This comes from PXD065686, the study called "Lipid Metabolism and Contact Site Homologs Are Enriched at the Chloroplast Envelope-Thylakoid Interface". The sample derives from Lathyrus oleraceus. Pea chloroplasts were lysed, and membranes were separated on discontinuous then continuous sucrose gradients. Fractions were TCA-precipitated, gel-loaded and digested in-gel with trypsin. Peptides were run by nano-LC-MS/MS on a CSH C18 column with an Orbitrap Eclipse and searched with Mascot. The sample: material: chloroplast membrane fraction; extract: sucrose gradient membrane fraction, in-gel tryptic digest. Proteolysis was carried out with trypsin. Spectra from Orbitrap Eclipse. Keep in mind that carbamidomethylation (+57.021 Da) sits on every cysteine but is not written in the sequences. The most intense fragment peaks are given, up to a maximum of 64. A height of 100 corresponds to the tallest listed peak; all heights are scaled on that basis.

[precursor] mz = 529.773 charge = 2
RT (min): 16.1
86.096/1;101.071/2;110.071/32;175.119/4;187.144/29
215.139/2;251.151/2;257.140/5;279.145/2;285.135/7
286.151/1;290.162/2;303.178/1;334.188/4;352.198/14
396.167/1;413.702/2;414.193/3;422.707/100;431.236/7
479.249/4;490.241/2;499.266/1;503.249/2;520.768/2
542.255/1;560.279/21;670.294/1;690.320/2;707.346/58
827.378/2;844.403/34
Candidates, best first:
1) TIHFEQQR | firm, 99%
Mods: none
Theoretical neutral mass: 1057.5305 Da
Explained intensity: 97%
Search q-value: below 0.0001
Ion assignments: 422.707 is y6^2+, 707.346 is y5, 844.403 is y6, 110.071 is imm. H, 187.144 is a2, 560.279 is y4, 352.198 is b3, 285.135 is HF internal, 431.236 is y3, 257.140 is HF-CO internal, 175.119 is y1, 479.249 is y7^2+, 334.188 is b3-H2O, 414.193 is y6-NH3^2+, 827.378 is y6-NH3, 413.702 is y6-H2O^2+, 251.151 is IH internal, 520.768 is precursor-H2O^2+, 690.320 is y5-NH3, 215.139 is b2, 101.071 is imm. Q, 303.178 is y2, 499.266 is b4, 286.151 is y2-NH3, 86.096 is imm. L/I